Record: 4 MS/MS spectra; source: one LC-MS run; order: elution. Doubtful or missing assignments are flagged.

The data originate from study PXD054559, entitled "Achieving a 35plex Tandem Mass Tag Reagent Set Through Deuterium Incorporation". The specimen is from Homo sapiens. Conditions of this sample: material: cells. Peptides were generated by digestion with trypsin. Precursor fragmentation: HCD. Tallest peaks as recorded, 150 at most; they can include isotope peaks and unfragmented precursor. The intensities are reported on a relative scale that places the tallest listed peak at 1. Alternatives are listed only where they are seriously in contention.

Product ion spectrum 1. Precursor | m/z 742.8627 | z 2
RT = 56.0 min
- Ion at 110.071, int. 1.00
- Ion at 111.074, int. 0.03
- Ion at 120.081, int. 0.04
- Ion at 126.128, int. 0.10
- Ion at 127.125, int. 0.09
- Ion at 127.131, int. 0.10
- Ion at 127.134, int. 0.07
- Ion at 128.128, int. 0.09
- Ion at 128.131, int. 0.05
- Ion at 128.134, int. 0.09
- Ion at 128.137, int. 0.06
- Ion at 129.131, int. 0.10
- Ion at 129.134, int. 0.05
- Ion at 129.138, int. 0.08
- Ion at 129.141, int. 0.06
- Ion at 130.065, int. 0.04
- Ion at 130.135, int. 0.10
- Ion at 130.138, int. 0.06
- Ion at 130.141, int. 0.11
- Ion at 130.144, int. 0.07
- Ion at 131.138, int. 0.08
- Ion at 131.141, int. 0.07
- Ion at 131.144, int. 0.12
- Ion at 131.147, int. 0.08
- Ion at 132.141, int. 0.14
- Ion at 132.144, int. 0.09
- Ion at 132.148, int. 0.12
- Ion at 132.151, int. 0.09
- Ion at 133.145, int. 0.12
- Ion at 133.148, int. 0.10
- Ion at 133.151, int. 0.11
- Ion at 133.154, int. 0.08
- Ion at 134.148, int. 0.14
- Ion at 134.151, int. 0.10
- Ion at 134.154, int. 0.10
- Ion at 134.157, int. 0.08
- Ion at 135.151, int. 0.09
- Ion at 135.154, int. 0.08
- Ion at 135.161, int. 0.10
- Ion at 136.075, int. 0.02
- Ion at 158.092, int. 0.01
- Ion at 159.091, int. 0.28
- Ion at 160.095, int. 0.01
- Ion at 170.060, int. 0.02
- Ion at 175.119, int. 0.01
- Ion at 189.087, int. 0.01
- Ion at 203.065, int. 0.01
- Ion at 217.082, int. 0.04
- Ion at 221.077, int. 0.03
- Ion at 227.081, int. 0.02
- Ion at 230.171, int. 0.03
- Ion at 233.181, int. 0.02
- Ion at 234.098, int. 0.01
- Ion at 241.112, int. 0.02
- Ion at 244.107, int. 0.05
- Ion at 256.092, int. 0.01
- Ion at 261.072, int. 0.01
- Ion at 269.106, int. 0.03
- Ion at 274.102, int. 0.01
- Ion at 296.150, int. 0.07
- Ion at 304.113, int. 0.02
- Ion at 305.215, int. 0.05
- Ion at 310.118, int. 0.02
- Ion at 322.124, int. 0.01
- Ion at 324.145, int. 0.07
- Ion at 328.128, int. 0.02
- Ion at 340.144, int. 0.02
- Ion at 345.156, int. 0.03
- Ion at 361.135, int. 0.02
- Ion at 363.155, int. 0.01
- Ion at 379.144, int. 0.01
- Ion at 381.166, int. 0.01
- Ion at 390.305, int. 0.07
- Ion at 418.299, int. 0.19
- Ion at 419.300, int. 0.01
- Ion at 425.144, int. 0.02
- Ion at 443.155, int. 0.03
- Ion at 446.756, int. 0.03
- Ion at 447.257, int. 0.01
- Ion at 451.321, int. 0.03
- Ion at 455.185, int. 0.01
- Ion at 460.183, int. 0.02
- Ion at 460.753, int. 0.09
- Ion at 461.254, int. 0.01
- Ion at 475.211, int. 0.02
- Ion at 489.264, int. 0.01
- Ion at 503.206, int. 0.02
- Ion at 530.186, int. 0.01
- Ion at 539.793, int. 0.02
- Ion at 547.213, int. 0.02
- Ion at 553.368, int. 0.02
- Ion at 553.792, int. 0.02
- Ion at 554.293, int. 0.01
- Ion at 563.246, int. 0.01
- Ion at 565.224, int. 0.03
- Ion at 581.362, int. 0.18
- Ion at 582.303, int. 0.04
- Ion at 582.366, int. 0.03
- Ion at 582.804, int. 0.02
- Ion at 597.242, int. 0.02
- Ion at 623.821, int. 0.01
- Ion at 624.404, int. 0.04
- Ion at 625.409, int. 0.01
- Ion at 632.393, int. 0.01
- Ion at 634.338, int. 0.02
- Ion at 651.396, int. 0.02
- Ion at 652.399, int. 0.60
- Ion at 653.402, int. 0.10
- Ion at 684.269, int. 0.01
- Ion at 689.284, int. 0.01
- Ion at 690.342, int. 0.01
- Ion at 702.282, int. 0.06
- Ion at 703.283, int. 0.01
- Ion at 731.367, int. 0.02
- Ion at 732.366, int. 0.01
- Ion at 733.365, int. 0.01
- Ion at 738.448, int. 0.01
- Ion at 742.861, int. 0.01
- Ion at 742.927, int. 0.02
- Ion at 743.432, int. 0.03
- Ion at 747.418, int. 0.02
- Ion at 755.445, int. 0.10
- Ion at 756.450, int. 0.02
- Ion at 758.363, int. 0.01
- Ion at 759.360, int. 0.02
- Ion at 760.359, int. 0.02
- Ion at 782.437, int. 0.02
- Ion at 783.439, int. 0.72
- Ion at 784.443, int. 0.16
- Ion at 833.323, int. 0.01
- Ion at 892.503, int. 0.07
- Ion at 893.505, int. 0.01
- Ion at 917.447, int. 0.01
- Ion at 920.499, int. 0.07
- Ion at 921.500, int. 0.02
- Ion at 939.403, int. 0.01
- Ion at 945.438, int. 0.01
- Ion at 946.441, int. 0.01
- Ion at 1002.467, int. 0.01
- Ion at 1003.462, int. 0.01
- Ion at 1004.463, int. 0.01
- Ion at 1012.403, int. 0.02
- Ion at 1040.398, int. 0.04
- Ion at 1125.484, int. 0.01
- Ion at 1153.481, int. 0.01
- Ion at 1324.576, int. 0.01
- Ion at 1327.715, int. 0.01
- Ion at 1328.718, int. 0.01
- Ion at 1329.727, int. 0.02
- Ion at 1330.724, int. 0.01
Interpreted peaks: y2 +DS (221.077), y3 +T (322.124), y4 +G (379.144), y5 +W (565.224), y6 +H (702.282), y7 +M (833.323), b1 +(tmtpro)-I (418.299), b2 +Y (581.362), b3 +A (652.399), b4 +M (783.439), b5 +H (920.499), b5^2 (460.753), b6^2 +W (553.792), b7^2 +G (582.303), b9^2 +TD (690.342), y2-18 (203.065), y3-18 (304.113), y4-18 (361.135), y5-18 (547.213), y6-18 (684.269), b8-18^2 (623.821), a1 (390.305), a2 (553.368), a3 (624.404), a4 (755.445), a5 (892.503), parent^2 (742.861), int. TD-28 (189.087), int. TD (217.082), int. MH-28 (241.112), int. WG (244.107), int. GTD-18 (256.092), int. MH (269.106), int. GTD (274.102), int. HW-28 (296.150), int. HW (324.145), int. AMH (340.144), int. WGT (345.156), int. HWG (381.166), int. MHW (455.185), int. WGTD (460.183), int. YAMH (503.206), imm. H (110.071), imm. Y (136.075), imm. W (159.091), whole tag (305.215), reporter (126.128), reporter (127.125), reporter (127.131), reporter (127.134), reporter (128.128), reporter (128.131), reporter (128.134), reporter (128.137), reporter (129.131), reporter (129.134), reporter (129.138), reporter (129.141), reporter (130.135), reporter (130.138), reporter (130.141), reporter (130.144), reporter (131.138), reporter (131.141), reporter (131.144), reporter (131.147), reporter (132.141), reporter (132.144), reporter (132.148), reporter (132.151), reporter (133.145), reporter (133.148), reporter (133.151), reporter (133.154), reporter (134.148), reporter (134.151), reporter (134.154), reporter (134.157), reporter (135.151), reporter (135.154), reporter (135.161), imm. H isotope (111.074), imm. W isotope (160.095), b1 isotope (419.300), b5^2 isotope (461.254), b6^2 isotope (554.293), b2 isotope (582.366), b7^2 isotope (582.804), a3 isotope (625.409), b3 isotope (653.402), y6 isotope (703.283), a4 isotope (756.450), b4 isotope (784.443), a5 isotope (893.505), b5 isotope (921.500)
Proposed peptide: (tmtpro)-IYAMHWGTDS, probability 99%

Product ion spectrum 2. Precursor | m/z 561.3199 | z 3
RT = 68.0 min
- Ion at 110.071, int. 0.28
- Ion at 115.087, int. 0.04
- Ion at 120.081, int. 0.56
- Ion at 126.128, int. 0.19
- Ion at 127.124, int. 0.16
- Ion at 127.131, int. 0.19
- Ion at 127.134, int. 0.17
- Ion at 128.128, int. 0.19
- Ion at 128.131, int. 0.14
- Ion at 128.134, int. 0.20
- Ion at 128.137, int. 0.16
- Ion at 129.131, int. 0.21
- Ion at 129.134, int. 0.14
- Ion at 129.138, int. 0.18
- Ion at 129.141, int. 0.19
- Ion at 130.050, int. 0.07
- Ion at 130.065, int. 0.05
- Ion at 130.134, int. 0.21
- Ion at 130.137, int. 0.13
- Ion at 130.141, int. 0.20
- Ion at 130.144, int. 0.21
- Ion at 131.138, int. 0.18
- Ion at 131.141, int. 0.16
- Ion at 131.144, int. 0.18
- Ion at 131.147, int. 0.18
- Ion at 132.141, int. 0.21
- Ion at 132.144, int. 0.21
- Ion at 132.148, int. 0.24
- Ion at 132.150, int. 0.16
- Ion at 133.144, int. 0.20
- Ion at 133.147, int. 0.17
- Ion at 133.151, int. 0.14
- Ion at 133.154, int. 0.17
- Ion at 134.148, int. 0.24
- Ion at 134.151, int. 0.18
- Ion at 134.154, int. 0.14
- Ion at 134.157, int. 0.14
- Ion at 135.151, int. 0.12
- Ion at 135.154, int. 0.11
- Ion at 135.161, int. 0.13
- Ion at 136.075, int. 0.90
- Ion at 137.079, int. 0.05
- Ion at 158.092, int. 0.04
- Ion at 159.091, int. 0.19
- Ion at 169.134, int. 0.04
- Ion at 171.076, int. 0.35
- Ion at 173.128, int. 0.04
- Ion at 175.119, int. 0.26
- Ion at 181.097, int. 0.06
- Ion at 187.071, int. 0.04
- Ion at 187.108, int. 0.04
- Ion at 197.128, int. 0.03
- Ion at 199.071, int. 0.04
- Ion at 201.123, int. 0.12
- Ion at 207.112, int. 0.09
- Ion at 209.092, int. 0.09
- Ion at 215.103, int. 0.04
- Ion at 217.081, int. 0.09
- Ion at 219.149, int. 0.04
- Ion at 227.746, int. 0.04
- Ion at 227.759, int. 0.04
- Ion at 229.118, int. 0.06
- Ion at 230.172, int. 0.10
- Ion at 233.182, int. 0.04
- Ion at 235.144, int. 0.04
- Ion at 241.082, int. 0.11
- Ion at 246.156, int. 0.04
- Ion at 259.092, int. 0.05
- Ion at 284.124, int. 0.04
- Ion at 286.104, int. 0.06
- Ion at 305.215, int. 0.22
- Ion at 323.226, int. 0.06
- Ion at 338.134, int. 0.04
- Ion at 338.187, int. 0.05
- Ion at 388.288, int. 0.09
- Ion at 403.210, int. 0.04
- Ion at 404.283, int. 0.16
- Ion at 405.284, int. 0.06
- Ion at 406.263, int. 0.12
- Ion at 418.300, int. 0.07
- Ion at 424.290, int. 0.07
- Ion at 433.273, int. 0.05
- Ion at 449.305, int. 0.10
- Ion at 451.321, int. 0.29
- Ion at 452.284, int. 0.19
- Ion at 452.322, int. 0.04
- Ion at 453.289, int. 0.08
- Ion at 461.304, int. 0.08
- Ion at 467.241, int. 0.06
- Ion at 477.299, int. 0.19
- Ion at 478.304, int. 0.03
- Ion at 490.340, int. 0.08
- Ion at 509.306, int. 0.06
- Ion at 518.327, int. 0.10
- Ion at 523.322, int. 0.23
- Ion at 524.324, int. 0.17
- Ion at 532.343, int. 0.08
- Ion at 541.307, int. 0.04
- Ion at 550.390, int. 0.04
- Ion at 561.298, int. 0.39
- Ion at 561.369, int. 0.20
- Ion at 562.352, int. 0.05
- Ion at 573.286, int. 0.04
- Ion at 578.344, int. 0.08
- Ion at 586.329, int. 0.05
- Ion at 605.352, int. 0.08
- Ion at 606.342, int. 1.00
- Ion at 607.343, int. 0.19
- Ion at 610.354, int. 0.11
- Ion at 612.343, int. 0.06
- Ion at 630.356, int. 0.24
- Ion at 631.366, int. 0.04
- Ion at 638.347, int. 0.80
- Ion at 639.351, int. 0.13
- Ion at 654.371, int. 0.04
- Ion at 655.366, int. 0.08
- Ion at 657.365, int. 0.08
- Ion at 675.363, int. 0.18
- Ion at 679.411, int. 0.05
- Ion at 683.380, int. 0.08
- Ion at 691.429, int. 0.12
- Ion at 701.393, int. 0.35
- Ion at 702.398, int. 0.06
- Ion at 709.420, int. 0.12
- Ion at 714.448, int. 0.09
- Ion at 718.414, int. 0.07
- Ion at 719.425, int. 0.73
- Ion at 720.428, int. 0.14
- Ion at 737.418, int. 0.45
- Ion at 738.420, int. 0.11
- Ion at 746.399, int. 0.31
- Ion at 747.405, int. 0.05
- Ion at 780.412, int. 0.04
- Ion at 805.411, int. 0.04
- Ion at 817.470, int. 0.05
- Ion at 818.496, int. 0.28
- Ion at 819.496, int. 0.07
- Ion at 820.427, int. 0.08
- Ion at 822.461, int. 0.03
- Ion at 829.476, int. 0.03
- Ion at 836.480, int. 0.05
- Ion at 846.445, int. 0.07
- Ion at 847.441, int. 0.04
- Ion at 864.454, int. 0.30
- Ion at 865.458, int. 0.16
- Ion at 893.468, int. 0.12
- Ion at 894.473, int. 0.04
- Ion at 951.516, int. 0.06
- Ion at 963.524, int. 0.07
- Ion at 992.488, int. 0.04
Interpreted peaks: y1 +R (175.119), y6 (630.356), y7 +A (701.393), y8 +Y (864.454), y9 +V (963.524), b1 +(tmtpro)-T (406.263), b2 +A (477.299), b3 +E (606.342), b4 +I (719.425), b5 +V (818.496), y1-17 (158.092), y5-18 (541.307), y6-18 (612.343), y7-18 (683.380), y8-18 (846.445), a2 (449.305), a3 (578.344), a4 (691.429), imm. Y (136.075), whole tag (305.215), reporter (126.128), reporter (127.124), reporter (127.131), reporter (127.134), reporter (128.128), reporter (128.131), reporter (128.134), reporter (128.137), reporter (129.131), reporter (129.134), reporter (129.138), reporter (129.141), reporter (130.134), reporter (130.137), reporter (130.141), reporter (130.144), reporter (131.138), reporter (131.141), reporter (131.144), reporter (131.147), reporter (132.141), reporter (132.144), reporter (132.148), reporter (132.150), reporter (133.144), reporter (133.147), reporter (133.151), reporter (133.154), reporter (134.148), reporter (134.151), reporter (134.154), reporter (134.157), reporter (135.151), reporter (135.154), reporter (135.161), imm. Y isotope (137.079), b2 isotope (478.304), b3 isotope (607.343), y7 isotope (702.398), b4 isotope (720.428), b5 isotope (819.496), y8-18 isotope (847.441), y8 isotope (865.458)
Proposed peptide: (tmtpro)-TAEIVYAATT(-h2o)SLR, probability 45%; else (tmtpro)-TAEIVYAAT(-h2o)TSLR, probability 40%

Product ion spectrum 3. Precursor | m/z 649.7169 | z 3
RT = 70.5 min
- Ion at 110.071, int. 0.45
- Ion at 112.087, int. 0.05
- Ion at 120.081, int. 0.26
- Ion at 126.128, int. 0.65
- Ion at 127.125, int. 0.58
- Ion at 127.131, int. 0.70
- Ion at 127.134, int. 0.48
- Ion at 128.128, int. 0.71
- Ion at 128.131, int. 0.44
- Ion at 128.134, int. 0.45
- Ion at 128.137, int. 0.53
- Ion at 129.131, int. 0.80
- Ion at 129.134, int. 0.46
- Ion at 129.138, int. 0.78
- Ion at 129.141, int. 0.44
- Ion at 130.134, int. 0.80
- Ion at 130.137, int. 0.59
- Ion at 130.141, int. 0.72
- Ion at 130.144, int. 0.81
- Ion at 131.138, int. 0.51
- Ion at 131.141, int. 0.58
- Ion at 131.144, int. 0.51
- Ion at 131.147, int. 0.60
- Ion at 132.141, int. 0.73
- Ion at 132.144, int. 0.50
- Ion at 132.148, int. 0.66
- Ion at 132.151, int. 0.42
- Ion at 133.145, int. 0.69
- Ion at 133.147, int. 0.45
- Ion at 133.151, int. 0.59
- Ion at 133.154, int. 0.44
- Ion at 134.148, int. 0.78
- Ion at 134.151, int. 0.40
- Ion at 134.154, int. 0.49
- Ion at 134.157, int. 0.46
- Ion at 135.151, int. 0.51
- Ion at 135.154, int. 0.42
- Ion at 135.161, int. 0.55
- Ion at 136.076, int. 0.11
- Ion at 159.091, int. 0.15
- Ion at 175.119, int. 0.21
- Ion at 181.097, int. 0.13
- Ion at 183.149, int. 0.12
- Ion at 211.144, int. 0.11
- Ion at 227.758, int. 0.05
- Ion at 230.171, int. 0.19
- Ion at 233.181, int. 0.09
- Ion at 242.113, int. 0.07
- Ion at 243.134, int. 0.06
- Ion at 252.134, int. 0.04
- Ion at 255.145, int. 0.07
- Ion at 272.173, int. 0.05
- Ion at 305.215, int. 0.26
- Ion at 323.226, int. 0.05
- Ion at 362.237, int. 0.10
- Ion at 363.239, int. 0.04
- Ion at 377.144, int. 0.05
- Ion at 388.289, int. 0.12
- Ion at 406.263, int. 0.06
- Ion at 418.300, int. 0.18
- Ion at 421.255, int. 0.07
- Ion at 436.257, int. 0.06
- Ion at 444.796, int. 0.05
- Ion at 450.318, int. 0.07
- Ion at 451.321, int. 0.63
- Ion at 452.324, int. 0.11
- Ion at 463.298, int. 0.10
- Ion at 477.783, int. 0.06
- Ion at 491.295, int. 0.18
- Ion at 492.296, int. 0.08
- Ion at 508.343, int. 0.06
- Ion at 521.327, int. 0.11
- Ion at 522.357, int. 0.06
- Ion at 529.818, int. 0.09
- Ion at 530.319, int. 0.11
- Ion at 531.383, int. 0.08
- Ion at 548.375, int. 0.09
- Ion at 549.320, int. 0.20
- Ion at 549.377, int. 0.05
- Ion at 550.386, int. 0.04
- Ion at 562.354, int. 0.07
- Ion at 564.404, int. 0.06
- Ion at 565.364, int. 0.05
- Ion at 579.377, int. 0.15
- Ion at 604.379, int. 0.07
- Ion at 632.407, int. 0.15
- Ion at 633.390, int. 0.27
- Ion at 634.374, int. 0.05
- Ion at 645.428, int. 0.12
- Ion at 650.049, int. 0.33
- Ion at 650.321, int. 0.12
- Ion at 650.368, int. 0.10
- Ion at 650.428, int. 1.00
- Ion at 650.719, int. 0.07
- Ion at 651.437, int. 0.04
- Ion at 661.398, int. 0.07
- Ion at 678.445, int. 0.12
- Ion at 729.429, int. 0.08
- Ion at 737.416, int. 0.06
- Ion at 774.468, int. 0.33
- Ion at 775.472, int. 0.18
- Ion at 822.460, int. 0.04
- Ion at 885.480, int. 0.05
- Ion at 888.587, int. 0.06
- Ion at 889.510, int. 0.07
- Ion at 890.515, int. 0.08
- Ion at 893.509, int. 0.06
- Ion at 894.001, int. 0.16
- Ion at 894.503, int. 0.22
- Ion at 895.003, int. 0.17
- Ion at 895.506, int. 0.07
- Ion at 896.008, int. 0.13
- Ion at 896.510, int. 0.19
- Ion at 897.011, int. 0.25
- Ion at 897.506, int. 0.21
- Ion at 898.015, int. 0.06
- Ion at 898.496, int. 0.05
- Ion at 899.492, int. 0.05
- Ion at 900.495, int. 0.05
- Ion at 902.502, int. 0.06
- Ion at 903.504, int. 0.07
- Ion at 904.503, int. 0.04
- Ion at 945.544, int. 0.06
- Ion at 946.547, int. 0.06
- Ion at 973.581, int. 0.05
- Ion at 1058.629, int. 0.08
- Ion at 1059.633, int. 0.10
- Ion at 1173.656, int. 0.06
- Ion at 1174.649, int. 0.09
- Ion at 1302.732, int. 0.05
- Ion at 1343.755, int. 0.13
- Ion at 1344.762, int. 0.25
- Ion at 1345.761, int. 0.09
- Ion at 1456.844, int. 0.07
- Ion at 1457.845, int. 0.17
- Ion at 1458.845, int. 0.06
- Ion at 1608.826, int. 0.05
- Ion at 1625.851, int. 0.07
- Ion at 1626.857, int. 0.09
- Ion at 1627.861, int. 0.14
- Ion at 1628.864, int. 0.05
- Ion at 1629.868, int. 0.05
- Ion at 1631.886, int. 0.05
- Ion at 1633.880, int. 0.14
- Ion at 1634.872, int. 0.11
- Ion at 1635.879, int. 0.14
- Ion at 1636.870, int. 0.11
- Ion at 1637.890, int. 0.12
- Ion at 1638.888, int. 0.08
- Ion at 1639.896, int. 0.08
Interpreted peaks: y1 +R (175.119), y2 +P (272.173), y6 (945.544), y7 +L (1058.629), y7^2 (529.818), y8 +D (1173.656), y10 +GL (1343.755), y11 +I (1456.844), b1 +(tmtpro)-W (491.295), b2 +I (604.379), b3 +G (661.398), b5 +LD (889.510), y2-17 (255.145), a1 (463.298), imm. R-17 (112.087), imm. W (159.091), whole tag (305.215), reporter (126.128), reporter (127.125), reporter (127.131), reporter (127.134), reporter (128.128), reporter (128.131), reporter (128.134), reporter (128.137), reporter (129.131), reporter (129.134), reporter (129.138), reporter (129.141), reporter (130.134), reporter (130.137), reporter (130.141), reporter (130.144), reporter (131.138), reporter (131.141), reporter (131.144), reporter (131.147), reporter (132.141), reporter (132.144), reporter (132.148), reporter (132.151), reporter (133.145), reporter (133.147), reporter (133.151), reporter (133.154), reporter (134.148), reporter (134.151), reporter (134.154), reporter (134.157), reporter (135.151), reporter (135.154), reporter (135.161), b1 isotope (492.296), y7^2 isotope (530.319), y6 isotope (946.547), y7 isotope (1059.633)
Proposed peptide: (tmtpro)-WIGLDLSN(-nh3)GK(tmtpro)PR, probability 70%

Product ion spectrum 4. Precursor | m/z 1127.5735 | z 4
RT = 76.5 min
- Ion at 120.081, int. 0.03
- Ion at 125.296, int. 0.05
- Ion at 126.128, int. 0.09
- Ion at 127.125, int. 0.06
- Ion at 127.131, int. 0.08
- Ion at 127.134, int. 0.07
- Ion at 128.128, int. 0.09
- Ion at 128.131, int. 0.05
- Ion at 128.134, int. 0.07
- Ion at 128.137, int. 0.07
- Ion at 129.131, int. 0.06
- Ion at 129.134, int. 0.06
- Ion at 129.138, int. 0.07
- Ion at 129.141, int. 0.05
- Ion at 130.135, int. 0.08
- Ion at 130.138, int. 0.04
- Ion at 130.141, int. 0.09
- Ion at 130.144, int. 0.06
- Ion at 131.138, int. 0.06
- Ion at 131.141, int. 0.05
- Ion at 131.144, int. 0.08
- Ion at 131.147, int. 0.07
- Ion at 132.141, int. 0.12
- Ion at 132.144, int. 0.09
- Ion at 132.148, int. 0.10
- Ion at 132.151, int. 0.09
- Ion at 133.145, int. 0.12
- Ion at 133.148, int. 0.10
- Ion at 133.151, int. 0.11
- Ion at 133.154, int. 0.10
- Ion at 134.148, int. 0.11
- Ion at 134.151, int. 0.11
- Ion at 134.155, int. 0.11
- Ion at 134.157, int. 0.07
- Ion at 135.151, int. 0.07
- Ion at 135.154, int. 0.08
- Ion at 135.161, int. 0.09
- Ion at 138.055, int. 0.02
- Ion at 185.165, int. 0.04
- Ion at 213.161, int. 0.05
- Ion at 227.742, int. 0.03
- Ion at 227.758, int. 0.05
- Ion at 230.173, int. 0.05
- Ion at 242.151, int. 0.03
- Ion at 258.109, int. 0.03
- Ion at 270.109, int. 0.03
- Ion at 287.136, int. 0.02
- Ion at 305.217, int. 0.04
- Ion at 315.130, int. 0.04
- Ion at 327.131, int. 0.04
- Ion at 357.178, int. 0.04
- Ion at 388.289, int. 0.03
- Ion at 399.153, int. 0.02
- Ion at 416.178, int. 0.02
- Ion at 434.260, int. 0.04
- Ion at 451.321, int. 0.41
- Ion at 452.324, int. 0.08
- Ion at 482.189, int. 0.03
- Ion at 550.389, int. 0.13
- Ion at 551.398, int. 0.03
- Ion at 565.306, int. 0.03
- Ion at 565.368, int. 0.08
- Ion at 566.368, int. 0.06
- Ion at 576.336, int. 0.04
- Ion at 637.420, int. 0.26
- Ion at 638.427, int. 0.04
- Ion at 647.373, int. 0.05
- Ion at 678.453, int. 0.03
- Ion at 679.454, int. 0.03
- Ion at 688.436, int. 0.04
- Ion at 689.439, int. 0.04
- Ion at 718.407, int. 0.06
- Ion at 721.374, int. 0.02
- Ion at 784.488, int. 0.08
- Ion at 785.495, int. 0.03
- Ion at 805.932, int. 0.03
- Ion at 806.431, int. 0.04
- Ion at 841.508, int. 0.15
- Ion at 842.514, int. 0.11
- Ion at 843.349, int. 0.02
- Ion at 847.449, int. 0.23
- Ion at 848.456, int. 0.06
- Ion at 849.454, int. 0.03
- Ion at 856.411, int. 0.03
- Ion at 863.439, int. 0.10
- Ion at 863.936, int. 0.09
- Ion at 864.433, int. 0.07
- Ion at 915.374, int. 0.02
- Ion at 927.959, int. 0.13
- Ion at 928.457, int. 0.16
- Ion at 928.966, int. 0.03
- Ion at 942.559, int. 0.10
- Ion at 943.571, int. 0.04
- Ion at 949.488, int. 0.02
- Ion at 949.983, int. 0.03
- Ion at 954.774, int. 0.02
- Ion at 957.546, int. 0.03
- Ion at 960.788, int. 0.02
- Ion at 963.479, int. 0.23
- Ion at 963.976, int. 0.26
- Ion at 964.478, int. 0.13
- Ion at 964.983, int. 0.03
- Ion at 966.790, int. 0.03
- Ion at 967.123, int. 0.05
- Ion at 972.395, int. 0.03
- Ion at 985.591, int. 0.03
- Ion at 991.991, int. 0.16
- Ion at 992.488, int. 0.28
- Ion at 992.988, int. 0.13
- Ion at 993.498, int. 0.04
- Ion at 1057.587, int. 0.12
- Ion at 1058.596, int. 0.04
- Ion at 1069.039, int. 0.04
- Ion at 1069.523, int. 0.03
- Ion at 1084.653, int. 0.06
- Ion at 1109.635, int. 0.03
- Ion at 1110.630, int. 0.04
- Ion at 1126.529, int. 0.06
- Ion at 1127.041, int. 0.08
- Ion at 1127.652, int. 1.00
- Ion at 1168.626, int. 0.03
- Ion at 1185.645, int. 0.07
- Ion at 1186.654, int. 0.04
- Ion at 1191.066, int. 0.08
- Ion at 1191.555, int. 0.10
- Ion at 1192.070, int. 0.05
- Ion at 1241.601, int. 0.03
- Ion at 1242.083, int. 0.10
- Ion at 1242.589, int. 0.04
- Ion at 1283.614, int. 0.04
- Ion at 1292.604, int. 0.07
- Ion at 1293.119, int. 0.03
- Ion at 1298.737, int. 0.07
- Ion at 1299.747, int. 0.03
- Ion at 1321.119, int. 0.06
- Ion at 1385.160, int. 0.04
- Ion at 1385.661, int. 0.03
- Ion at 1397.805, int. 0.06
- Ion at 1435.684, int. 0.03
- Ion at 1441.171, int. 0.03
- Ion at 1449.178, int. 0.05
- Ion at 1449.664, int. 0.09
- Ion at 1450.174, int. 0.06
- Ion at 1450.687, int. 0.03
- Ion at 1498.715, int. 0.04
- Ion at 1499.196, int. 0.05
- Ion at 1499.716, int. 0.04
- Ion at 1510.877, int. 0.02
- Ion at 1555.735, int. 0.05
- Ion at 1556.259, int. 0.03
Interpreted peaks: y1 +K(tmtpro) (451.321), y2 +V (550.389), y3 +S (637.420), y4 +F (784.488), y5 +G (841.508), y6 +T (942.559), y7 +D (1057.587), y8 +Q (1185.645), y9 +I (1298.737), y10 +V (1397.805), y11 +I (1510.877), b1 +(tmtpro)-E (434.260), b3 +AA (576.336), b4 +A (647.373), b5 +A (718.407), b6 +E (847.449), b13^2 (805.932), b14^2 +D (863.439), b15^2 +E (927.959), b16^2 +A (963.479), b17^2 +G (991.991), b19^2 +PG (1069.039), b21^2 +DE (1191.066), b22^2 +T (1241.601), b26^2 (1449.178), b27^2 +V (1498.715), y8-17 (1168.626), b23-17^2 (1283.614), int. VI-28 (185.165), int. VI (213.161), int. IQ (242.151), int. QE (258.109), int. PGD (270.109), int. TGQ (287.136), int. GQE (315.130), int. GPGD (327.131), int. QEV (357.178), int. PGDE (399.153), int. TGQE (416.178), imm. F (120.081), whole tag (305.217), reporter (126.128), reporter (127.125), reporter (127.131), reporter (127.134), reporter (128.128), reporter (128.131), reporter (128.134), reporter (128.137), reporter (129.131), reporter (129.134), reporter (129.138), reporter (129.141), reporter (130.135), reporter (130.138), reporter (130.141), reporter (130.144), reporter (131.138), reporter (131.141), reporter (131.144), reporter (131.147), reporter (132.141), reporter (132.144), reporter (132.148), reporter (132.151), reporter (133.145), reporter (133.148), reporter (133.151), reporter (133.154), reporter (134.148), reporter (134.151), reporter (134.155), reporter (134.157), reporter (135.151), reporter (135.154), reporter (135.161), y1 isotope (452.324), y3 isotope (638.427), y4 isotope (785.495), b13^2 isotope (806.431), y5 isotope (842.514), b6 isotope (848.456), b6 2nd isotope (849.454), b14^2 isotope (863.936), b14^2 2nd isotope (864.433), b15^2 isotope (928.457), b15^2 2nd isotope (928.966), b16^2 isotope (963.976), b16^2 2nd isotope (964.478), b16^2 3rd isotope (964.983), b17^2 isotope (992.488), b17^2 2nd isotope (992.988), b17^2 3rd isotope (993.498), y7 isotope (1058.596), y8 isotope (1186.654), y9 isotope (1299.747)
Proposed peptide: (tmtpro)-EAAAAEPPRENGLDEAGPGDETTGQEVIVIQDTGFSVK(tmtpro) as its M+1 isotope, probability 90%; else (tmtpro)-EAAAAEPPRENGLDEAGPGDETTGQ(deam)EVIVIQDTGFSVK(tmtpro), probability 5%